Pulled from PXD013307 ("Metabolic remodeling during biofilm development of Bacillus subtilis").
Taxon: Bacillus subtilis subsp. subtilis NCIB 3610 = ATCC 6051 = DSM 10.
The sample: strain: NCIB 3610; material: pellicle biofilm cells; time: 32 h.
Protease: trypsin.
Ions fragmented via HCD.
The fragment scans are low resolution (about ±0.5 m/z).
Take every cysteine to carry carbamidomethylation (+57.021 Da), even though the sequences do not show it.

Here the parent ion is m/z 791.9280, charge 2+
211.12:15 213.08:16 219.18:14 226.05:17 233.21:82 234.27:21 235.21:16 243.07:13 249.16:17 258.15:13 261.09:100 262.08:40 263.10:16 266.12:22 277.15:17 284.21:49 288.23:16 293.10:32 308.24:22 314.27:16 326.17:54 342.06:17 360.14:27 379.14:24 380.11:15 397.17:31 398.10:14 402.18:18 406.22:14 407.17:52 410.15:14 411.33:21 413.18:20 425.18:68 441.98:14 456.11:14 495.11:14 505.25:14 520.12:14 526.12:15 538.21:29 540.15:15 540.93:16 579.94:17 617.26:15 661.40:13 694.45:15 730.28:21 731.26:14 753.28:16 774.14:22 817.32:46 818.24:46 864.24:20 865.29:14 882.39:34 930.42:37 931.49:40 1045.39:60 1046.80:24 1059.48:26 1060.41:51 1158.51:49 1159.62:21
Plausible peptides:
* [Gln->pyro-Glu]-QLTVLYENILEHK (confidence 99%)
PTMs: cyclisation to pyroglutamate on the N-terminus
Formula: C73H115N17O22
Monoisotopic mass: 1581.8403 Da
Precursor mass error: +0.8 ppm
Cleavages seen: 8 of 12
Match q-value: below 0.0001
Organism: Bacillus subtilis
Observed mass: 1581.841 Da
Order taken from the database: Q1-T3, N8-I9, H12-K13
Labelled peaks:
  266.12 y2-H2O
  284.21 y2
  326.17 b3
  397.17 a4
  407.17 b4-H2O
  413.18 y3
  425.18 b4
  526.12 y4
  538.21 b5
  579.94 y9^2+
  753.28 y6
  882.39 y7
  1045.39 y8
  1158.51 y9
  1159.62 y9 iso1